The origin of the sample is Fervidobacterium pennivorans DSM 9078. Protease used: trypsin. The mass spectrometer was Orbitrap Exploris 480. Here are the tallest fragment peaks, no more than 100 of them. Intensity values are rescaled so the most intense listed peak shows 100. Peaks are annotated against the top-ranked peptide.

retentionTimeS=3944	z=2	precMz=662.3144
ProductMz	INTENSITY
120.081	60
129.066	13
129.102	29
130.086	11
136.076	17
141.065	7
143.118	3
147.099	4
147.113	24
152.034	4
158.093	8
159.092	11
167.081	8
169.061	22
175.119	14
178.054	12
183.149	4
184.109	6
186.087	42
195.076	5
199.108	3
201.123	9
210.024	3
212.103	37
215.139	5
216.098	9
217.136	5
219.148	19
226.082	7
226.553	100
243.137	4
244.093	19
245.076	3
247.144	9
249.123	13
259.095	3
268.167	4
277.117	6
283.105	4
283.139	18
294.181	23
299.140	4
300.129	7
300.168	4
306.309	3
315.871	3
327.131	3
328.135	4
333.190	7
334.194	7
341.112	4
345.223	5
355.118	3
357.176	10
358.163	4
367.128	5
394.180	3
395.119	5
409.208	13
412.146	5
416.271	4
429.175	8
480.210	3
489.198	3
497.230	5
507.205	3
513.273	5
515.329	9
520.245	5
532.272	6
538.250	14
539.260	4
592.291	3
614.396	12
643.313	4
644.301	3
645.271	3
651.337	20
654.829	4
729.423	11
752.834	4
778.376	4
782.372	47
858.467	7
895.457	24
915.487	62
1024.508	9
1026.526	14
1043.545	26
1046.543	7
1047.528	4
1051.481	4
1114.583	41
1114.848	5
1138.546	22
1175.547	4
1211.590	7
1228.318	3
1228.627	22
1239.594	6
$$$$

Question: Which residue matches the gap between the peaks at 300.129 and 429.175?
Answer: The observed gap, 129.046, agrees with the residue mass of glutamate (E), 129.043.

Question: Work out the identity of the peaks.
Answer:
147.113 y1
294.181 y2
409.208 y3
538.250 y4
651.337 y5
782.372 y6
895.457 y7
1024.508 y8
1138.546 y9
186.087 b2
300.129 b3
429.175 b4
129.102 y1-H2O
130.086 y1-NH3
520.245 y4-H2O
169.061 b2-NH3
283.105 b3-NH3
412.146 b4-NH3
158.093 a2
357.176 internal NEI
358.163 internal LED
489.198 internal MLED
120.081 immonium F

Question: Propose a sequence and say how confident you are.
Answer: GQNEIMLEDFK
Est. probability: 0.99

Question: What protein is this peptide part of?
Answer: CRISPR-associated protein, Cmr4 family (Ferpe_1534, H9UDK9), residues 146 to 156.